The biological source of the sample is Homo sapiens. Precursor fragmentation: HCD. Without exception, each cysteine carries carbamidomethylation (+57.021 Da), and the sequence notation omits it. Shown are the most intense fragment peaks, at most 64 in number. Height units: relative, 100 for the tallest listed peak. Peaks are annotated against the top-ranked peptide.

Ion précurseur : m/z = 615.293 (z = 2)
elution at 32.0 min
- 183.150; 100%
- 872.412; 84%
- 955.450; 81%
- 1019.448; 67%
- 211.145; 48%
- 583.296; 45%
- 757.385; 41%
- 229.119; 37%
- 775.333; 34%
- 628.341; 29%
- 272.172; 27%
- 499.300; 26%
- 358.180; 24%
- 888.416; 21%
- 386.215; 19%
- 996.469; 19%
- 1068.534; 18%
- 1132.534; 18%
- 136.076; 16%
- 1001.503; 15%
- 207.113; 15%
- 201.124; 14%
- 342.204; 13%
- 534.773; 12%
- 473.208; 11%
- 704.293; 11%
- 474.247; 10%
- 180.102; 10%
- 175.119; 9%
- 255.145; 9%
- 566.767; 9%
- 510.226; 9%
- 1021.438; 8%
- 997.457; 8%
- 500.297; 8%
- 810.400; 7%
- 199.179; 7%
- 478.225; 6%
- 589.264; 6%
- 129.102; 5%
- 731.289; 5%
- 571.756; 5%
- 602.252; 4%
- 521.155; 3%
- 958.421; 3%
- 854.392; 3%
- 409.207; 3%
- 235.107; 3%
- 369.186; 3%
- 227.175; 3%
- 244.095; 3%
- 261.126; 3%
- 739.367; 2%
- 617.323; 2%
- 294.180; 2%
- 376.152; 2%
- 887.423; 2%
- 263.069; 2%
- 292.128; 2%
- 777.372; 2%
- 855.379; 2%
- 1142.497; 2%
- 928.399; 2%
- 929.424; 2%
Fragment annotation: 175.119 y1 +R, 272.172 y2 +P, 386.215 y3 +N, 499.300 y4 +I, 628.341 y5 +E, 757.385 y6 +E, 872.412 y7 +D, 1019.448 y8 +M(ox), 510.226 y8++, 1132.534 y9 +L, 566.767 y9++, 211.145 b2 +PL, 358.180 b3 +M(ox), 473.208 b4 +D, 602.252 b5 +E, 731.289 b6 +E, 958.421 b8 +IN, 255.145 y2-NH3, 369.186 y3-NH3, 855.379 y7-NH3, 955.450 y8-CH4SO, 478.225 y8-CH4SO++, 1068.534 y9-CH4SO, 534.773 y9-CH4SO++, 294.180 b3-CH4SO, 409.207 b4-CH4SO, 183.150 a2, 583.296 prec-CH4SO++, 261.126 int LM(ox), 263.069 int M(ox)D, 376.152 int LM(ox)D, 521.155 int M(ox)DEE
Interpretation: PLM(ox)DEEINPR (0.90)
Modified residues: oxidation on M3
Intensity explained: 71%
Backbone bonds with an ion: 9 of 9
From protein: Orofacial cleft 1 candidate gene 1 protein (OFCC1, Q8IZS5)
Protein's organism: Homo sapiens
Observed mass: 1228.571 Da
Residues the ladder does not order: none